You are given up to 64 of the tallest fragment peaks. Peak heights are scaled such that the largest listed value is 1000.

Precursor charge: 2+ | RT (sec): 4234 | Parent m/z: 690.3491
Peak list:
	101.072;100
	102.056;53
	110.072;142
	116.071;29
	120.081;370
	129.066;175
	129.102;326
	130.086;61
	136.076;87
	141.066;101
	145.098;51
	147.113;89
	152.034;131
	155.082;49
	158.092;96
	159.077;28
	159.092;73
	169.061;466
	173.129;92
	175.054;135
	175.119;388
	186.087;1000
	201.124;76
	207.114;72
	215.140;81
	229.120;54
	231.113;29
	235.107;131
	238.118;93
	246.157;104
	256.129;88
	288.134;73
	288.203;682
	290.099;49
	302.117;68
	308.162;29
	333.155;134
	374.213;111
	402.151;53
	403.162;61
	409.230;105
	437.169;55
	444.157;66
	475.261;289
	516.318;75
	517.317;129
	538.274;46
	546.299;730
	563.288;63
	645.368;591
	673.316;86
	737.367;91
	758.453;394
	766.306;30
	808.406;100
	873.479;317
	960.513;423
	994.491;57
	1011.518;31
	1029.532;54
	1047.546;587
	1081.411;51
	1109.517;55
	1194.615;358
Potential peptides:
1. GQFSSDLVATQAR [0.99]
PTMs: none
Explained intensity: 65%
Bond coverage: 11 of 12
Source protein: Unconventional myosin-Ia (MYO1A, Q9UBC5)
Species: Homo sapiens
Peak labels:
ion	m/z
immonium Q	101.07
immonium F	120.08
a2	158.09
b2-NH3	169.06
y1	175.12
b2	186.09
int(DL-CO)	201.12
int(FS-CO)	207.11
int(DL)	229.12
int(FS)	235.11
y2	246.16
int(SSD)	290.10
b3	333.16
y3	374.21
b4-NH3	403.16
int(FSSD)	437.17
y4	475.26
y5	546.30
y6	645.37
y7	758.45
y8	873.48
y9	960.51
y10-H2O	1029.53
y10	1047.55
y11	1194.62

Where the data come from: The analysed material came from Homo sapiens. The sample: material: colon mucosa biopsy (sigmoid); clinical group: healthy control; method: nanoLC C18, Q Exactive Plus, positive DDA, label-free. The proteins were cleaved with trypsin. Spectra were acquired by HCD fragmentation.